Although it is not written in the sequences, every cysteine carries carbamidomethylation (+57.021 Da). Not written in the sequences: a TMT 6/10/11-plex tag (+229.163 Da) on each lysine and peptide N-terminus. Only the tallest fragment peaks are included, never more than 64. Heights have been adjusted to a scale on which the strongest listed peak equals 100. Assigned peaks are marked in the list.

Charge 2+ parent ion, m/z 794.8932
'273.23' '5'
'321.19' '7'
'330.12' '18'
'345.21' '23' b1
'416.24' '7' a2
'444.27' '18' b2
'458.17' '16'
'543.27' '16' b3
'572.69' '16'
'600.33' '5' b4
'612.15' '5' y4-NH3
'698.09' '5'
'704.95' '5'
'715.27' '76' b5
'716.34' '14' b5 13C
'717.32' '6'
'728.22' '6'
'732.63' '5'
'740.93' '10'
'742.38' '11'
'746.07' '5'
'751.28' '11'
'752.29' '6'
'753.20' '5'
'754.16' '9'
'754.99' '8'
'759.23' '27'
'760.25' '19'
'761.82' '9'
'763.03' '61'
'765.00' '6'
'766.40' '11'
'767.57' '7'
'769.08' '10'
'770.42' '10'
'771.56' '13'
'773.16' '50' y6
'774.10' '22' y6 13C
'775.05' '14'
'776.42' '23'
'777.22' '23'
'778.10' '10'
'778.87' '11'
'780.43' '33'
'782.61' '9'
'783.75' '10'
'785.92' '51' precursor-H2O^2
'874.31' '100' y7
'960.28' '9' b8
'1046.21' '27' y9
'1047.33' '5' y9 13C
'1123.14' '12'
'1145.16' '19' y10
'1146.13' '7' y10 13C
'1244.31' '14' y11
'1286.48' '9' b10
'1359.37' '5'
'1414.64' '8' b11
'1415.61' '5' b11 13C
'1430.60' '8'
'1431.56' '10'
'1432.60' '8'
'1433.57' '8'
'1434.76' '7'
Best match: DVVGDTSGYYQR - 99%
Calculated monoisotopic mass: 1587.7732 Da
Error: -0.8 ppm
Bond coverage: 9 of 11
Measured neutral mass: 1587.772 Da
Cleavage: one end was not made by the enzyme

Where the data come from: The sample comes from Homo sapiens. Recorded for this sample: run type: fraction series; material: hiPSC-derived pancreatic endocrine cells and adult pancreatic islets (mixed in TMT pool); extract: basic pH reversed-phase peptide fraction. Peptides were produced with trypsin as the protease. Acquired on Orbitrap Fusion with CID. Fragments were measured at unit resolution, so match them within 0.5 m/z.